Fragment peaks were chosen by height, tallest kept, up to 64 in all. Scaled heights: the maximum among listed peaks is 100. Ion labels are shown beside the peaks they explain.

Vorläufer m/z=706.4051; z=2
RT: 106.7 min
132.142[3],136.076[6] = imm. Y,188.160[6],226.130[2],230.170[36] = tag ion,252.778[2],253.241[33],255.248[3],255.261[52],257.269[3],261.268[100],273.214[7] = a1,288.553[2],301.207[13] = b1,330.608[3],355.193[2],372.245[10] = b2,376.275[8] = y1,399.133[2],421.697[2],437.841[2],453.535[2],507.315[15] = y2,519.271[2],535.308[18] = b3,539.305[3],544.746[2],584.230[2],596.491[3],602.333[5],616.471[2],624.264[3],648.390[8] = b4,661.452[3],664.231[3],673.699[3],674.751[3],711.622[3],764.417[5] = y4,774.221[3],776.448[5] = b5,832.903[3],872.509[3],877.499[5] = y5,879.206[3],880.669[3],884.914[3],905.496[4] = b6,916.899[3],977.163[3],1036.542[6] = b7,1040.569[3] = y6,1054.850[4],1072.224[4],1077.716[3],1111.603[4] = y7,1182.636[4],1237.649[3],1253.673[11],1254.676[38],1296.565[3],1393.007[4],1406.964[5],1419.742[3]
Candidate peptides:
1. [TMT6plex]-AAYIQEMK[TMT6plex], probability 0.99
Mods: a TMT 6/10/11-plex tag on the N-terminus and a TMT 6/10/11-plex tag on K8
Chemical formula: C58[13C]8H108N12[15N]2O17S
Theoretical neutral mass: 1410.7947 Da
Intensity explained: 30%
Bonds covered: 7 of 7
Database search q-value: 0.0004
Measured neutral mass: 1410.796 Da
Order not fixed by the main ion series: none

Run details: The sample was obtained from Mytilus galloprovincialis. Conditions of this sample: run type: fraction series; material: gills; mixed conditions: control, solvent control (acetone) and TDCPP 10 µg/L at 7 and 28 days; extract: high pH reversed-phase peptide fraction; fraction: fraction 5. Proteolytic enzyme: trypsin. For these measurements the instrument was LTQ Orbitrap Elite.